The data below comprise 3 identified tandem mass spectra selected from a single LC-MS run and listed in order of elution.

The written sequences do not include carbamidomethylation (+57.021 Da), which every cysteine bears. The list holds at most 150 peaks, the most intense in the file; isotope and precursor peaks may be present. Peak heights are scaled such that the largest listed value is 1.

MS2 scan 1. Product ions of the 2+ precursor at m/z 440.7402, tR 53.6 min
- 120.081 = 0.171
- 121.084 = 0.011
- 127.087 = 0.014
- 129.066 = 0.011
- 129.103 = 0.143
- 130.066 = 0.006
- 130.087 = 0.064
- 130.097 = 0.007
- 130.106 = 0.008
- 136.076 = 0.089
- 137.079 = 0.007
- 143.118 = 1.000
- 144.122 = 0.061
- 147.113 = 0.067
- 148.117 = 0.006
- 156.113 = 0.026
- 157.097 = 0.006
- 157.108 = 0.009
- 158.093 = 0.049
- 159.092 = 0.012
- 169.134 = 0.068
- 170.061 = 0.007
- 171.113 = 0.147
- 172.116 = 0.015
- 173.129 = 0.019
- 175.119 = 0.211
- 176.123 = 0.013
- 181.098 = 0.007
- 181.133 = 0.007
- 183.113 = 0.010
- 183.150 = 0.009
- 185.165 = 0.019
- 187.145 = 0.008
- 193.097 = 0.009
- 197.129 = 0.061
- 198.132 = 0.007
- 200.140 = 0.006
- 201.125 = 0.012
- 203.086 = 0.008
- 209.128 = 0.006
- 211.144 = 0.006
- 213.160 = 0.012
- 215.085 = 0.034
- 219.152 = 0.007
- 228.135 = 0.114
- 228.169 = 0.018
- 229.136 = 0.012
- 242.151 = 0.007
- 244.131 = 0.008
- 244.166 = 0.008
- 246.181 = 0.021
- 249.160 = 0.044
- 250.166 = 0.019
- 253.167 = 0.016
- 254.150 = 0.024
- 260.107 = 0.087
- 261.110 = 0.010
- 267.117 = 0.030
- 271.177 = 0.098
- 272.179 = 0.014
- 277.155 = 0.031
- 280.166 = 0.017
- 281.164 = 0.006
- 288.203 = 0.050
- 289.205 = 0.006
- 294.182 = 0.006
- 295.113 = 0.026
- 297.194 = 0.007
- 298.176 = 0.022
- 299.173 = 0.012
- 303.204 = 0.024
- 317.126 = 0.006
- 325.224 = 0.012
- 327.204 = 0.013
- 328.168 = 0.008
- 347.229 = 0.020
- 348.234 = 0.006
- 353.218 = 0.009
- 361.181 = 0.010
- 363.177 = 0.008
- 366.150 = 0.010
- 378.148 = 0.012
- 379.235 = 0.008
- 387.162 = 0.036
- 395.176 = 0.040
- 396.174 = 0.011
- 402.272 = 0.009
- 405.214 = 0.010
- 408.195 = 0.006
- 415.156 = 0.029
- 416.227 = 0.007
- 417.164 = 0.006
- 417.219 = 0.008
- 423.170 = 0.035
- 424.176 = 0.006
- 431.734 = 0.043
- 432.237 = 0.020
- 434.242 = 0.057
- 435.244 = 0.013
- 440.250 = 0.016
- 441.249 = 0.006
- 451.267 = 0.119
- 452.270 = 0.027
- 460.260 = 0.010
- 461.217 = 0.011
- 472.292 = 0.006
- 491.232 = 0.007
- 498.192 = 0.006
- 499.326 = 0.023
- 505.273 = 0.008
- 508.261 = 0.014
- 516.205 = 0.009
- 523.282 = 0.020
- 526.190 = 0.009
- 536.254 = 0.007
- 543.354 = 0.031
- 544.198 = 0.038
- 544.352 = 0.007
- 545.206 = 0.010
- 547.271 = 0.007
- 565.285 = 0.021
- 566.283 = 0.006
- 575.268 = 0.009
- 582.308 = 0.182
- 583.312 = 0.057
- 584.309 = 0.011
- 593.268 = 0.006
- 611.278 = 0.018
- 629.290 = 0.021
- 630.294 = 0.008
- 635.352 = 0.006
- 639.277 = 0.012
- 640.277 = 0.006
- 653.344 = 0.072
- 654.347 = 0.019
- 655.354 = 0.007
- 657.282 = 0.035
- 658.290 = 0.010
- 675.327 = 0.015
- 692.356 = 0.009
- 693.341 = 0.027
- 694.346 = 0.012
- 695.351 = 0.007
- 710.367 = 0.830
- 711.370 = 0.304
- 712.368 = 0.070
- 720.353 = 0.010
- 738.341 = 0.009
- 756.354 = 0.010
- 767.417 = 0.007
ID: GIGAMYLR
ID confidence: 0.99
Mods: none | Molecular formula: C39H65N11O10S
Explained peaks:
175.119  y1
288.203  y2
451.267  y3
582.308  y4
653.344  y5
710.367  y6
171.113  b2
228.135  b3
299.173  b4
157.108  y1-H2O
158.093  y1-NH3
271.177  y2-NH3
434.242  y3-NH3
565.285  y4-NH3
693.341  y6-NH3
281.164  b4-H2O
575.268  b6-H2O
143.118  a2
200.140  a3
431.734  p-H2O++
129.066  int. GA
203.086  int. AM
242.151  int. IGA
249.160  int. YL-CO
260.107  int. GAM
267.117  int. MY-CO
277.155  int. YL
295.113  int. MY
366.150  int. AMY
408.195  int. MYL
423.170  int. GAMY
136.076  immonium Y
137.079  immonium Y M+1
144.122  a2 M+1
172.116  b2 M+1
176.123  y1 M+1
229.136  b3 M+1
261.110  int. GAM M+1
272.179  y2-NH3 M+1
289.205  y2 M+1
424.176  int. GAMY M+1
432.237  p-H2O++ M+1
435.244  y3-NH3 M+1
452.270  y3 M+1
583.312  y4 M+1
654.347  y5 M+1
655.354  y5 M+2
694.346  y6-NH3 M+1
695.351  y6-NH3 M+2
711.370  y6 M+1
712.368  y6 M+2

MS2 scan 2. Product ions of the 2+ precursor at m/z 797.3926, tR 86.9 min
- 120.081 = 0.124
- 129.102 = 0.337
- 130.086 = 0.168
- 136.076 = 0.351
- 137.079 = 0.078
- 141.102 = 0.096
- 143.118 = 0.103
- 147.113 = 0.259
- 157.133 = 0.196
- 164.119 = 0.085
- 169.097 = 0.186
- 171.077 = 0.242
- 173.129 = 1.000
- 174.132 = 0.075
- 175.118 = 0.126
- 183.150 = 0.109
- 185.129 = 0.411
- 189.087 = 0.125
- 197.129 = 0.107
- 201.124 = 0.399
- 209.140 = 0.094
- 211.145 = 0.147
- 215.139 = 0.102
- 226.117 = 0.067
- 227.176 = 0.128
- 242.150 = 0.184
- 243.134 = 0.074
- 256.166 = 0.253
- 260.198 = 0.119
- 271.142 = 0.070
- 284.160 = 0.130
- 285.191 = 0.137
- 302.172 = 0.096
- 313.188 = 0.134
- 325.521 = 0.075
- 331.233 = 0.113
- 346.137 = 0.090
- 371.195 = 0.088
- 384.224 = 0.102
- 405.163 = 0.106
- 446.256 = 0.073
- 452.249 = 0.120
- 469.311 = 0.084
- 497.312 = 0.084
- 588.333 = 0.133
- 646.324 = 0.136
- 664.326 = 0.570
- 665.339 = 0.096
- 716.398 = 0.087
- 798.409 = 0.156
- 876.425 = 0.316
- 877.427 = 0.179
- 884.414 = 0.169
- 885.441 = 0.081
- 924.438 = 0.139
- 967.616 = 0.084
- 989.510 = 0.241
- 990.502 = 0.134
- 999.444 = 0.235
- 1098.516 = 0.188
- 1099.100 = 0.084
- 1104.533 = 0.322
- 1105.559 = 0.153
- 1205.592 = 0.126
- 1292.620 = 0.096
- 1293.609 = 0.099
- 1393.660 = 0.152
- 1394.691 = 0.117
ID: SITSTDICQAADALK
ID confidence: 0.99
Mods: only the fixed ones | Molecular formula: C65H112N18O26S
Explained peaks:
147.113  y1
260.198  y2
331.233  y3
446.256  y4
588.333  y6
716.398  y7
876.425  y8
989.510  y9
1104.533  y10
1205.592  y11
1292.620  y12
1393.660  y13
201.124  b2
302.172  b3
129.102  y1-H2O
130.086  y1-NH3
284.160  b3-H2O
371.195  b4-H2O
173.129  a2
271.142  int. QAA
405.163  int. TSTD
174.132  a2 M+1
877.427  y8 M+1

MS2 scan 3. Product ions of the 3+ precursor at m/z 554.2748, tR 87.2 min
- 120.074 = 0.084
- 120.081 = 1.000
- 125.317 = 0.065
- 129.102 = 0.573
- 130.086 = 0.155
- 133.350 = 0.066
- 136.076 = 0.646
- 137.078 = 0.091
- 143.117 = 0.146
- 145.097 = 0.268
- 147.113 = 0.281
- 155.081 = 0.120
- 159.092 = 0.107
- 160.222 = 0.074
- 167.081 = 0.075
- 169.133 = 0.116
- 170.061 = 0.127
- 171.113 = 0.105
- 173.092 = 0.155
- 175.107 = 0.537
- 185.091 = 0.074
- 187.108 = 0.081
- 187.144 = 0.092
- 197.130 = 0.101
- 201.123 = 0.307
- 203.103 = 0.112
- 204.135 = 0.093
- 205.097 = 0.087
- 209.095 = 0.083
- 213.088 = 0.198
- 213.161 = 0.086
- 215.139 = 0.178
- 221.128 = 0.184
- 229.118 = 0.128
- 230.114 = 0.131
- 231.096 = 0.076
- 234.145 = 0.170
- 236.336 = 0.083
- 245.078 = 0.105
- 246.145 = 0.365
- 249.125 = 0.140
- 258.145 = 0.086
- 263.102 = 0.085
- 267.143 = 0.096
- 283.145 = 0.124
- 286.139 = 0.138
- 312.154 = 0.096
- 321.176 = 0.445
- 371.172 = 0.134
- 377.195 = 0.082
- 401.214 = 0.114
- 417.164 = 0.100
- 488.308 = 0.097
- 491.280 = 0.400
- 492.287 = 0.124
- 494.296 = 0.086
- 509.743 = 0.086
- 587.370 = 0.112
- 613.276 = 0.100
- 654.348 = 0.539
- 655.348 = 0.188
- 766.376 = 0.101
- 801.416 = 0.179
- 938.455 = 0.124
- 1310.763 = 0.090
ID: ATEDLTQTFYGISSK
ID confidence: 0.99
Mods: none | Molecular formula: C73H113N17O27
Explained peaks:
147.113  y1
234.145  y2
321.176  y3
491.280  y5
246.145  y5++
654.348  y6
801.416  y7
401.214  y7++
173.092  b2
417.164  b4
129.102  y1-H2O
130.086  y1-NH3
155.081  b2-H2O
613.276  b6-H2O
145.097  a2
143.117  int. GI-CO
171.113  int. GI
187.144  int. LT-CO
197.130  int. LT-H2O
201.123  int. IS
203.103  int. TE-CO
213.088  int. TE-H2O
215.139  int. LT
221.128  int. TF-CO
229.118  int. DL
230.114  int. TQ
231.096  int. TE
245.078  int. ED
249.125  int. TF
258.145  int. GIS
120.081  immonium F
136.076  immonium Y
137.078  immonium Y M+1
492.287  y5 M+1
655.348  y6 M+1

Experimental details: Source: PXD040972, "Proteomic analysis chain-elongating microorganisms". Sample conditions: organism: Clostridium kluyveri-dominated enrichment culture; material: cell pellet; medium: mineral medium. Enzymatic digestion was performed using trypsin. Note that the data were acquired on Q Exactive with HCD fragmentation.